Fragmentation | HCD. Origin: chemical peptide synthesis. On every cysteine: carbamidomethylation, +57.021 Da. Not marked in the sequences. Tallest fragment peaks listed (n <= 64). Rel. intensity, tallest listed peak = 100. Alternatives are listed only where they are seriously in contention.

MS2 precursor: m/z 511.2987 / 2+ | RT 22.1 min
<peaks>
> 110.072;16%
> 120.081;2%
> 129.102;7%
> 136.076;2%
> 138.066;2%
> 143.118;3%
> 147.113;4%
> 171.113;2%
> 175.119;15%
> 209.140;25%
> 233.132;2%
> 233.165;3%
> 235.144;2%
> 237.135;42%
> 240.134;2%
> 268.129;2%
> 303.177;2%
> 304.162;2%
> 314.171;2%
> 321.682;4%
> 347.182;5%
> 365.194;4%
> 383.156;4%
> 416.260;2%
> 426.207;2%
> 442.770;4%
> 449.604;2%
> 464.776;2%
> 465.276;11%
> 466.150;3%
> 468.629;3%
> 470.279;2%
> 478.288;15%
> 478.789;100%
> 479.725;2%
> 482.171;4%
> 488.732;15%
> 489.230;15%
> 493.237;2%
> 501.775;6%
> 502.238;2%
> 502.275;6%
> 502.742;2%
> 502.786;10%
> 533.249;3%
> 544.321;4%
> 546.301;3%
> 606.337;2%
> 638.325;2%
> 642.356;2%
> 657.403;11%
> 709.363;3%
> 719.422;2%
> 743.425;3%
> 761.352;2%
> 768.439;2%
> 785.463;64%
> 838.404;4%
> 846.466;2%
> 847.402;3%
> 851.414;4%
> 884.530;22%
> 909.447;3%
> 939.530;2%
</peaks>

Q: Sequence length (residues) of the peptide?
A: Number of residues: 8.

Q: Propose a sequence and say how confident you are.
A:
  HVQIQLQR	very high

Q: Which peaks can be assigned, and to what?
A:
175.12	y1
303.18	y2
416.26	y3
544.32	y4
657.40	y5
785.46	y6
884.53	y7
442.77	y7^2
237.14	b2
365.19	b3
606.34	b5
719.42	b6
768.44	y6-NH3
347.18	b3-H2O
209.14	a2
502.79	precursor-NH3^2
110.07	immonium H

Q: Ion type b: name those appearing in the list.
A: b2, b3, b5 and b6.

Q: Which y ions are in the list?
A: y1, y2, y3, y4, y5, y6 and y7.

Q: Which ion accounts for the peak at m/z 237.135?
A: For m/z 237.135, the assignment is b2: the first 2 residues (HV), charge 1+.